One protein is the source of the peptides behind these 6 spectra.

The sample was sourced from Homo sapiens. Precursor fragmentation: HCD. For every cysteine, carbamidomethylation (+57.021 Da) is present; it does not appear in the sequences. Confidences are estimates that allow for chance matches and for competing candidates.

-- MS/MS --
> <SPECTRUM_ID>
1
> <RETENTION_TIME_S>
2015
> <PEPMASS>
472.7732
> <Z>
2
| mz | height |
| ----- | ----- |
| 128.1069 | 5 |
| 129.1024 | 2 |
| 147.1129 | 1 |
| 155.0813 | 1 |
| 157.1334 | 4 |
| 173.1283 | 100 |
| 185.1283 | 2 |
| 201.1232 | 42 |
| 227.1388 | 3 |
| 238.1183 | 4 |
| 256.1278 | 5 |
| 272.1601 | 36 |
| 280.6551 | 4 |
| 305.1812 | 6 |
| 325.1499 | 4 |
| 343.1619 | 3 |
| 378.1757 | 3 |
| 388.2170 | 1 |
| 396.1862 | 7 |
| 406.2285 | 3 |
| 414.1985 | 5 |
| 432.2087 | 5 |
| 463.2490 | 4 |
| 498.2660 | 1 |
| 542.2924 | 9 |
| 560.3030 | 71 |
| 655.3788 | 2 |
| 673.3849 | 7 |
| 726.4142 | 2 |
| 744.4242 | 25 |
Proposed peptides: {"SIALPGTSAK": "99%"}
Peak assignments: a2 (173.1283), y6 (560.3030), b2 (201.1232), b3 (272.1601), y8 (744.4242), y6-H2O (542.2924), y7 (673.3849), y3 (305.1812), PGT internal (256.1278), PGTSA internal (414.1985), y5 (463.2490), PGT-H2O internal (238.1183), IA-CO internal (157.1334), y6^2+ (280.6551), y4 (406.2285), PGTS internal (343.1619), IA internal (185.1283), y7-H2O (655.3788), y1-H2O (129.1024), y8-H2O (726.4142), PG internal (155.0813), y4-H2O (388.2170), y1 (147.1129)

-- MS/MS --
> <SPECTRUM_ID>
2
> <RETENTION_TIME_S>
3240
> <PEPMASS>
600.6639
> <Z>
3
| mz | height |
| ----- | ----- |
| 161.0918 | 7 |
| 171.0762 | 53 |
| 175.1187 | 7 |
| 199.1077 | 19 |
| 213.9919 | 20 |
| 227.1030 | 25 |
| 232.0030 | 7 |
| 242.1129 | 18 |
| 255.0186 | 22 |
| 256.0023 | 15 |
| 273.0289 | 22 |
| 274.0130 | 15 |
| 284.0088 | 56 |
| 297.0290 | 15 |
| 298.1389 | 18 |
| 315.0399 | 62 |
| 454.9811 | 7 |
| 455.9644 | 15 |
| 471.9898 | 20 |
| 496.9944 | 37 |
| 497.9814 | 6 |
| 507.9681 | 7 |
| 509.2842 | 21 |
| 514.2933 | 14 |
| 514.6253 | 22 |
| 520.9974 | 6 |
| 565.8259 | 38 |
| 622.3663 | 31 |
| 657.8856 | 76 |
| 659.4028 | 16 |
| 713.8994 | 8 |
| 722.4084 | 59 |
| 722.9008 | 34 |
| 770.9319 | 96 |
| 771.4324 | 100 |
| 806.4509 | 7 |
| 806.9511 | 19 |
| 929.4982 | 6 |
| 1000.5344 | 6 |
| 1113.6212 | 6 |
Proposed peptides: {"TSAPEALLASWARISAR": "99%"}
Peak assignments: y14^2+ isotope (771.4324), y14^2+ (770.9319), y12^2+ (657.8856), y13^2+ (722.4084), b2-H2O (171.0762), y10^2+ (565.8259), y11^2+ (622.3663), PE internal (227.1030), y14^3+ isotope (514.6253), y9^2+ (509.2842), PE-CO internal (199.1077), b3-H2O (242.1129), APE internal (298.1389), y14^3+ (514.2933), y13-NH3^2+ (713.8994), y1 (175.1187), a2 (161.0918), y15^2+ (806.4509), y10-NH3 (1113.6212), y9-NH3 (1000.5344), y8-NH3 (929.4982)

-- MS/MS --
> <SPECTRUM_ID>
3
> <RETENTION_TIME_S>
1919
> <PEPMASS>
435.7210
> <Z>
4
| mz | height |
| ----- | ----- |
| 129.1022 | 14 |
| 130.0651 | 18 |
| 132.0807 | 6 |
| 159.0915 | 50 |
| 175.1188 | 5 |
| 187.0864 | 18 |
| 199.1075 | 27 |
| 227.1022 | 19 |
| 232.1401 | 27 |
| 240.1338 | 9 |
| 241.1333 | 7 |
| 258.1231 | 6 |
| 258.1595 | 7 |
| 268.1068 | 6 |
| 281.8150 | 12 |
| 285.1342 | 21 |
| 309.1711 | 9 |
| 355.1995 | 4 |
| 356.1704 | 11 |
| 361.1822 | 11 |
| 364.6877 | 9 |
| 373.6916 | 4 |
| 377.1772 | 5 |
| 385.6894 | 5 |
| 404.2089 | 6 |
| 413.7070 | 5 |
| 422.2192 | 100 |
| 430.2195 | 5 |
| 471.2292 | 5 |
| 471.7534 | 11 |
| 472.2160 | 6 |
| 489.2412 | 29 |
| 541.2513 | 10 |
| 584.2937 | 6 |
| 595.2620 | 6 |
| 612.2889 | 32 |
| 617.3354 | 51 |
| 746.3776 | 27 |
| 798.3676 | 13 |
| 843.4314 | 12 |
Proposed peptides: {"FHAGQAWVPEKQEGR": "99%"}
Peak assignments: y7^2+ (422.2192), y5 (617.3354), imm. W (159.0915), b6 (612.2889), y4 (489.2412), y6 (746.3776), y2 (232.1401), PE-CO internal (199.1075), b2 (285.1342), PE internal (227.1022), b7 (798.3676), y7^3+ (281.8150), y7 (843.4314), y3 (361.1822), y8^2+ (471.7534), b3 (356.1704), b5 (541.2513), y5^2+ (309.1711), y6-H2O^2+ (364.6877), a6 (584.2937), AW internal (258.1231), b6-NH3 (595.2620), y4-NH3 (472.2160), y1 (175.1188), y4-H2O (471.2292), y7-NH3^2+ (413.7070), y6^2+ (373.6916), PEK internal (355.1995)

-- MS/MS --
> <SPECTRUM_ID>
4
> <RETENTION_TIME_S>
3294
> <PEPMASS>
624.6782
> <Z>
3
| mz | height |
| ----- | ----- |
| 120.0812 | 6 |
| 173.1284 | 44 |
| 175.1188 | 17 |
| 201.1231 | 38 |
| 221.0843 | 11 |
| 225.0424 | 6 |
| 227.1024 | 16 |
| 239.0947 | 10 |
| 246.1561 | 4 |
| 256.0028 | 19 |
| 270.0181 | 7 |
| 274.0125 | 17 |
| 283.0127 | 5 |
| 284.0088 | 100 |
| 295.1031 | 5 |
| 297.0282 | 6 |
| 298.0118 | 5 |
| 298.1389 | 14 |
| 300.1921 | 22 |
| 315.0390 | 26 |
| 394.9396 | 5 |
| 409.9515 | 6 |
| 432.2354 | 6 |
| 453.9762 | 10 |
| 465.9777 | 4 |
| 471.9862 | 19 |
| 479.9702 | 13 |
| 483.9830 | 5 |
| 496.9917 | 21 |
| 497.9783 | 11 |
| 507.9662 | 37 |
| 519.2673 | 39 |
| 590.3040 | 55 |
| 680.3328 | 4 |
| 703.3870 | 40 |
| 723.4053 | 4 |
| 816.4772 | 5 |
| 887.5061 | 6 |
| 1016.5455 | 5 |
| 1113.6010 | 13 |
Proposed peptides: {"TVVVTTSAPEALLASWAR": "99%"}
Peak assignments: y5 (590.3040), a2 (173.1284), y6 (703.3870), y4 (519.2673), b2 (201.1231), b3 (300.1921), y1 (175.1188), PE internal (227.1024), APE internal (298.1389), y10 (1113.6010), y3 (432.2354), y8 (887.5061), y9 (1016.5455), y7 (816.4772), y2 (246.1561)

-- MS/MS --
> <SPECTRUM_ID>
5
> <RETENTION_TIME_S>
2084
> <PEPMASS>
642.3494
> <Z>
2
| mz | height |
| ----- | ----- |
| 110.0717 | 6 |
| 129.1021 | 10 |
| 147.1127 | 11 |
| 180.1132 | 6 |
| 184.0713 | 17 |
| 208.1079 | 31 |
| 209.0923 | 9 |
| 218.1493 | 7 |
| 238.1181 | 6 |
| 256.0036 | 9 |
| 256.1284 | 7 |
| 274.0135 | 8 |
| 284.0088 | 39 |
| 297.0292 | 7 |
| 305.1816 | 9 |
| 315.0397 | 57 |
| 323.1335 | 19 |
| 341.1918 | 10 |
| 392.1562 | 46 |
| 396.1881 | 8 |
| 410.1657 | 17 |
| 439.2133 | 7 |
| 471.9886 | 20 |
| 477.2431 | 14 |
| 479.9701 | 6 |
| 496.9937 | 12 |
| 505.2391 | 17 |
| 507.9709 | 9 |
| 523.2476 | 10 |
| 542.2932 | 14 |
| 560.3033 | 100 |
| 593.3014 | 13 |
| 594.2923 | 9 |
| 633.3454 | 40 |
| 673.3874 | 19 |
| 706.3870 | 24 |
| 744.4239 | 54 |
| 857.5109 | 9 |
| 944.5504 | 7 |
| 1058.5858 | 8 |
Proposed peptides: {"QPNSIALPGTSAK": "99%"}
Peak assignments: y6 (560.3033), y8 (744.4239), p-H2O^2+ (633.3454), b2-H2O (208.1079), b7-H2O (706.3870), b3-NH3 (323.1335), y7 (673.3874), b4-NH3 (410.1657), y6-H2O (542.2932), b6-H2O (593.3014), y1 (147.1127), b5-NH3 (523.2476), y1-H2O (129.1021), b2-NH3 (209.0923), y9 (857.5109), b6-NH3 (594.2923), y3 (305.1816), y11 (1058.5858), y2 (218.1493), PGT internal (256.1284), PGT-H2O internal (238.1181)

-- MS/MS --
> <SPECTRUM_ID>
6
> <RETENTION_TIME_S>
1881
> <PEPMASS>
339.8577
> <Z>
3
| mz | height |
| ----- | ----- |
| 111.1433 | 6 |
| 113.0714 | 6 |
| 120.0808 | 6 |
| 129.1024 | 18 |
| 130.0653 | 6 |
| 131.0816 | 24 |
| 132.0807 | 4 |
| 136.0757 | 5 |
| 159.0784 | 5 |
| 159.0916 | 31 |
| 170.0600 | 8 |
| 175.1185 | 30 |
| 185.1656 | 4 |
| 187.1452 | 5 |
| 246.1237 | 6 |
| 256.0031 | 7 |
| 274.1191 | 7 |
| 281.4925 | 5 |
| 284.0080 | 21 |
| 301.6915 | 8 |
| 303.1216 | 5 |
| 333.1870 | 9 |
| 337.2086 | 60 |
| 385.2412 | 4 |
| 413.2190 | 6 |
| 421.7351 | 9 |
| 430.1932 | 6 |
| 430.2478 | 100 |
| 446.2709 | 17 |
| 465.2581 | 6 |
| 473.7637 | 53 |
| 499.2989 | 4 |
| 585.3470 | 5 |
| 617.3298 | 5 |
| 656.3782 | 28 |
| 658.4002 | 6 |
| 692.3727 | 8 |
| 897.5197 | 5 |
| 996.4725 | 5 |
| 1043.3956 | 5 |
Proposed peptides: {"ASWARISAR": "99%"}
Peak assignments: y7^2+ (430.2478), y6^2+ (337.2086), y8^2+ (473.7637), imm. W (159.0916), y1 (175.1185), y6-NH3 (656.3782), a2 (131.0816), y4 (446.2709), y3 (333.1870), y7-NH3^2+ (421.7351), y5^2+ (301.6915), SW internal (274.1191), b8-H2O^2+ (413.2190), SW-CO internal (246.1237), y5-NH3 (585.3470), b2 (159.0784)

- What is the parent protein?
  Developmental pluripotency-associated protein 4 (DPPA4, Q7L190).

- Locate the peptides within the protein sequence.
  QPNSIALPGTSAK (35-47), SIALPGTSAK (38-47), TVVVTTSAPEALLASWAR (191-208), TSAPEALLASWARISAR (196-212), ASWARISAR (204-212), FHAGQAWVPEKQEGR (250-264).

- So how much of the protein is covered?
  16%, that is 50 of 304 residues.